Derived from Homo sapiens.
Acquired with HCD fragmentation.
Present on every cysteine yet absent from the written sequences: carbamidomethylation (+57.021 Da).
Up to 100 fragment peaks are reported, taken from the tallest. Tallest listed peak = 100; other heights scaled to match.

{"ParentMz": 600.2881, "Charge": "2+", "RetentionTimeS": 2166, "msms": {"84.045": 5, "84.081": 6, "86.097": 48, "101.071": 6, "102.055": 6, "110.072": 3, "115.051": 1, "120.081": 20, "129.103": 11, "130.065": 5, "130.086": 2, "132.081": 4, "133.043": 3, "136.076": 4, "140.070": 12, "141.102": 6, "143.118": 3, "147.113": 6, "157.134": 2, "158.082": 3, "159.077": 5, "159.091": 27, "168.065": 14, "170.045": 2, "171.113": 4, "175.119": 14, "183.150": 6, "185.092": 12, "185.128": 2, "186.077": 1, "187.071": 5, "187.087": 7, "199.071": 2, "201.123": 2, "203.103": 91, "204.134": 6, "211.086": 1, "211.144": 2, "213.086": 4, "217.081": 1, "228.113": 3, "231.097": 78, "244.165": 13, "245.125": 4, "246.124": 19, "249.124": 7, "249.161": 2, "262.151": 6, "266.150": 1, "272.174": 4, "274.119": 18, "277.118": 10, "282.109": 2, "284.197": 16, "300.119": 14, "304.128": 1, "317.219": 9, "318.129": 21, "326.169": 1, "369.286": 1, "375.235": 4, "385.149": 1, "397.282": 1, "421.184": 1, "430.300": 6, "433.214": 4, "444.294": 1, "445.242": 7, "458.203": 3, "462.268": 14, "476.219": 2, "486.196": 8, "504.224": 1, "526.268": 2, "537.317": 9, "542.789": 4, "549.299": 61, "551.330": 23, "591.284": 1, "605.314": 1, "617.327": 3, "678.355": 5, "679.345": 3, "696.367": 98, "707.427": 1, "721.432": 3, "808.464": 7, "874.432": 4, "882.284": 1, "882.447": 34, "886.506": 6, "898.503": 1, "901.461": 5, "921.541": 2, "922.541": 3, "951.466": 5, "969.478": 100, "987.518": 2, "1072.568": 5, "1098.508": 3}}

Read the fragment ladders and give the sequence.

Precursor record: m/z 600.2881 | charge 2+ | neutral mass 1198.562 Da.

y ions in order from the C-terminus, measured from water plus a proton (19.018):
y1 175.119: +156.101 = R
y2 262.151: +87.032 = S
y3 375.235: +113.084 = L/I
y4 462.268: +87.033 = S
y5 549.299: +87.031 = S
y6 696.367: +147.068 = F
y7 882.447: +186.080 = W
y8 969.478: +87.031 = S
What remains between the final y ion and the whole peptide (MH+)? 230.09 = a gap that fits E + T, or M + V (order open)

Series: b; read from: N-terminus; start: a proton (1.007):
b2 231.097: +230.090 = a gap that fits E + T, or M + V (order open)
b3 318.129: +87.032 = S

Together the steps give <gap 230.090>SWFSSLSR, with each open stretch written as its mass. Mass does not tell L from I, so L stands for either.

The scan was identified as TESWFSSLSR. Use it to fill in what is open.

Gap 230.090 -> TE (230.090)
The whole peptide comes to 1198.562 Da, against 1198.562 measured.

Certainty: 99%
Marked peaks: E-18 immonium 84.045; L/I immonium 86.097; E immonium 102.055; F immonium 120.081; W immonium 159.091; y1 175.119; ES-18 internal 199.071; SL internal 201.123; a2 203.103; b2-18 213.086; ES internal 217.081; b2 231.097; y2-17 245.125; SW-28 internal 246.124; y2 262.151; y5-18^2+ 266.150; SW internal 274.119; b3-18 300.119; b3 318.129; y3 375.235; SWF internal 421.184; y7-17^2+ 433.214; y4-17 445.242; y4 462.268; b4-18 486.196; y5 549.299; prec-18^2+ 591.284; y6-18 678.355; y6-17 679.345; y6 696.367; y7 882.447; y8-18 951.466; y8 969.478